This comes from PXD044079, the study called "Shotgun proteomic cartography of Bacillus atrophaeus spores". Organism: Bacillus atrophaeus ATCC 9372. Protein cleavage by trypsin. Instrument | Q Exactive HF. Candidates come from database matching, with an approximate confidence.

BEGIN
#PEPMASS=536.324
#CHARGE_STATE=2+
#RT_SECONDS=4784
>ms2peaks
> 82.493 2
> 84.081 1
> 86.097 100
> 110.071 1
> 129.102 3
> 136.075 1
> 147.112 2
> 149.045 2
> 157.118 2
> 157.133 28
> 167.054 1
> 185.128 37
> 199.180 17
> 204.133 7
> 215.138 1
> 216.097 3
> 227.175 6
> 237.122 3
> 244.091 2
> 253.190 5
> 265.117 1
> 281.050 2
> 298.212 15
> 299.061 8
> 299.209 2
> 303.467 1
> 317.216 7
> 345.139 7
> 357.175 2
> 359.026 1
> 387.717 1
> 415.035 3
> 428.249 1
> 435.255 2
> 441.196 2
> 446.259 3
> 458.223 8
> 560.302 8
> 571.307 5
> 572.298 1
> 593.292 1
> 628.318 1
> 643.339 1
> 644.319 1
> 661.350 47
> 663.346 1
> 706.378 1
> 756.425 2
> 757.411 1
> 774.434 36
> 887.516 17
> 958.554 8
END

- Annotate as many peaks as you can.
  [(84.08, "imm K-NH3"), (86.10, "imm L/I"), (129.10, "y1-H2O"), (147.11, "y1"), (157.13, "a2"), (185.13, "b2"), (199.18, "int. II-CO"), (204.13, "y2"), (215.14, "int. IT"), (216.10, "int. TN"), (227.18, "int. II"), (244.09, "int. NE"), (298.21, "b3"), (299.21, "y3-H2O"), (317.22, "y3"), (345.14, "int. TNE"), (357.18, "int. NEL"), (387.72, "y7²⁺"), (428.25, "y4-H2O"), (435.26, "y8-H2O²⁺"), (446.26, "y4"), (458.22, "int. ITNE"), (560.30, "y5"), (643.34, "y6-H2O"), (644.32, "y6-NH3"), (661.35, "y6"), (756.43, "y7-H2O"), (757.41, "y7-NH3"), (774.43, "y7"), (887.52, "y8"), (958.55, "y9")]

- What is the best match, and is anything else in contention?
  1. LAIITNELGK (very strong, 99%)

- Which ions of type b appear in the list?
  b2 and b3.

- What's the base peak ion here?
  The ion imm L/I accounts for m/z 86.097: the immonium ion of leucine or isoleucine.

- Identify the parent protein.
  Spore membrane component (BATR1942_09340, A0ABM5LYI6), residues 397 to 406.

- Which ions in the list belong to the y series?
  y1, y2, y3, y4, y5, y6, y7, y8 and y9.